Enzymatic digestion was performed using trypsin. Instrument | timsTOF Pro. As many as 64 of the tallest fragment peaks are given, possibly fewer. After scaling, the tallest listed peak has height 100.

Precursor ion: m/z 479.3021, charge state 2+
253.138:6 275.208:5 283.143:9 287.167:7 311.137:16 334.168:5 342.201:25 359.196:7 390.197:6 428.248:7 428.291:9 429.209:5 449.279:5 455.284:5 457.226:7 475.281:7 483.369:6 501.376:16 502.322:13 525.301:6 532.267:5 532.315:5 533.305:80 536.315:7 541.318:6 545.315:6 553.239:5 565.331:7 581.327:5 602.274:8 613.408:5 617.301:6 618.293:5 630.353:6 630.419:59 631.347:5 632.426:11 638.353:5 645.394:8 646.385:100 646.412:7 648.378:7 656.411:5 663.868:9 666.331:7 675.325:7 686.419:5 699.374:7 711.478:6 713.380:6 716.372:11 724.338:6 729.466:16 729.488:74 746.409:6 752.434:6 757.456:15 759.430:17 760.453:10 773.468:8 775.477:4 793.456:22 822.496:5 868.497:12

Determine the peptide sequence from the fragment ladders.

Taking the precursor at m/z 479.3021 with its charge of 2+, we get a neutral mass of 956.590 Da.

With water plus a proton (19.018) as the starting point, the y ladder from the C-terminus reads:
y2 275.208: +256.190 = a mass that would fit K + K
y4 501.376: +226.168 = a mass that would fit L/I + L/I
y5 630.419: +129.043 = E
y6 729.488: +99.069 = V
Between the last y ion and the whole peptide (MH+): 228.11 = a gap consistent with D + L/I, or E + V, or M + P

Combined: <228.11>VE<226.168><256.190>. These steps give only the mass of each gap.

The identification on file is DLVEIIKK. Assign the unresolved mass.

228.11 Da is DL, whose residues add up to 228.111.
226.168 Da is II, whose residues add up to 226.168.
256.190 Da is KK, whose residues add up to 256.190.
Calculated mass 956.591 Da; observed 956.590 Da.

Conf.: 95%
Identified fragments:
| m/z | ion |
|---|---|
| 275.208 | y2 |
| 501.376 | y4 |
| 630.419 | y5 |
| 729.488 | y6 |
| 457.226 | b4 |
| 483.369 | y4-H2O |
| 711.478 | y6-H2O |
| 342.201 | int(LVE) |
| 455.284 | int(LVEI) |